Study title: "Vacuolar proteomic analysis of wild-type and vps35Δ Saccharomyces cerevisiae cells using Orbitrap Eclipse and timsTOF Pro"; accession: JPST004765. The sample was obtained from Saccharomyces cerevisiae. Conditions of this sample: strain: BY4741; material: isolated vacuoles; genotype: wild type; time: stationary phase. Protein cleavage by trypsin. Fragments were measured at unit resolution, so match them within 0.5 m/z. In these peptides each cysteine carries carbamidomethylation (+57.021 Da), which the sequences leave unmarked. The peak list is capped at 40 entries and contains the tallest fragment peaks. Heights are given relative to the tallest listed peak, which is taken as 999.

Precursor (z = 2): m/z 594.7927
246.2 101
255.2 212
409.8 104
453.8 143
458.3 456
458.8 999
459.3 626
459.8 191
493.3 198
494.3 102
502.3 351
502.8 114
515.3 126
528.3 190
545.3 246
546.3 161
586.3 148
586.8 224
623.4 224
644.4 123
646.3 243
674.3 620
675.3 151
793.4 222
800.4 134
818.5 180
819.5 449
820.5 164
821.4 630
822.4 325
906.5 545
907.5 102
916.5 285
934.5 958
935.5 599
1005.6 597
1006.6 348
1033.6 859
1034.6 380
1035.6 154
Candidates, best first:
  SWRDEFLVH (prob. 0.99)
Modifications: none
Matched intensity: 52%
Backbone bonds with an ion: 6 of 8
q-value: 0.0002
Source protein: Ypt/Rab-type GTPase YPT7 (YPT7, P32939)
Position in protein: 102-110
Organism: Saccharomyces cerevisiae
Cleavage: one end was not made by the enzyme
Annotated peaks: 934.5 = b7 | 1033.6 = b8 | 821.4 = b6 | 674.3 = b5 | 935.5 = b7 iso1 | 458.3 = y7^2 | 1034.6 = b8 iso1 | 822.4 = b6 iso1 | 916.5 = b7-18 | 545.3 = b4 | 646.3 = a5 | 793.4 = a6 | 255.2 = y2 | 528.3 = b4-17 | 675.3 = b5 iso1 | 515.3 = y4 | 644.4 = y5 | 246.2 = a2